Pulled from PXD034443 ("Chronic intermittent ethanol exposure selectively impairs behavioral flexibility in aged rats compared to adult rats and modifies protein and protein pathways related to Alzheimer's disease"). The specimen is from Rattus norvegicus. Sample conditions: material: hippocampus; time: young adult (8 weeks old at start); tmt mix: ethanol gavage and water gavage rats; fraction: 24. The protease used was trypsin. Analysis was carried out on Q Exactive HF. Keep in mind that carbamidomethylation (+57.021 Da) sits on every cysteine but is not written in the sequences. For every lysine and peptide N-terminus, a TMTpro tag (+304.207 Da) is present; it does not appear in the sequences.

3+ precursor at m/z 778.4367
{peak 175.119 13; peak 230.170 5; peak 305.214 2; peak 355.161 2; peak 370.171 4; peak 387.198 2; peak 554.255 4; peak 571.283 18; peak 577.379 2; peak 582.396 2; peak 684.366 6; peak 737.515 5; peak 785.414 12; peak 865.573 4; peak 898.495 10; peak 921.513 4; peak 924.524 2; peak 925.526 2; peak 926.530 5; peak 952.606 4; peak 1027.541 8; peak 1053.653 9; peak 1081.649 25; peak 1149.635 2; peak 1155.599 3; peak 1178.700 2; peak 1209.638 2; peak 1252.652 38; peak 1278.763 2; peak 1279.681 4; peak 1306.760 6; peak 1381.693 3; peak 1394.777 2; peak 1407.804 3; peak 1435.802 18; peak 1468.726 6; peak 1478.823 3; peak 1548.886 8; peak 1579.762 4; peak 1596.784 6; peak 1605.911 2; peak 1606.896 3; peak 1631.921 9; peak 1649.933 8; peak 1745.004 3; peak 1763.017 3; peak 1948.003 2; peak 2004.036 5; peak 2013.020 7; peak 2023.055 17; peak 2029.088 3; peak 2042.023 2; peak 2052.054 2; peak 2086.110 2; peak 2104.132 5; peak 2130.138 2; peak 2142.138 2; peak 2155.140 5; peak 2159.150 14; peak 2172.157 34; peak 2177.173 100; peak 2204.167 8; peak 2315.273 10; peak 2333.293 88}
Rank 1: KQSEPQEITLPSPDR
Certainty: 99%
Precursor error: -0.0 ppm; Intensity explained: 57%; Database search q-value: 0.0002
Fragment assignments: 175.12 -> y1+, 387.20 -> y3+, 571.28 -> y5+, 684.37 -> y6+, 785.41 -> y7+, 898.50 -> y8+, 1027.54 -> y9+, 1155.60 -> y10+, 1252.65 -> y11+, 1381.69 -> y12+, 1468.73 -> y13+, 1596.78 -> y14+, 737.52 -> b1+, 865.57 -> b2+, 952.61 -> b3+, 1081.65 -> b4+, 1178.70 -> b5+, 1306.76 -> b6+, 1435.80 -> b7+, 1548.89 -> b8+, 1649.93 -> b9+, 1763.02 -> b10+, 370.17 -> y3-NH3+, 554.26 -> y5-NH3+, 1579.76 -> y14-NH3+, 1631.92 -> b9-H2O+, 1745.00 -> b10-H2O+, 2142.14 -> b14-NH3+, 1053.65 -> a4+, 1278.76 -> a6+, 1407.80 -> a7+, 2333.29 -> p+, 355.16 -> EPQ internal, 305.21 -> cleaved tag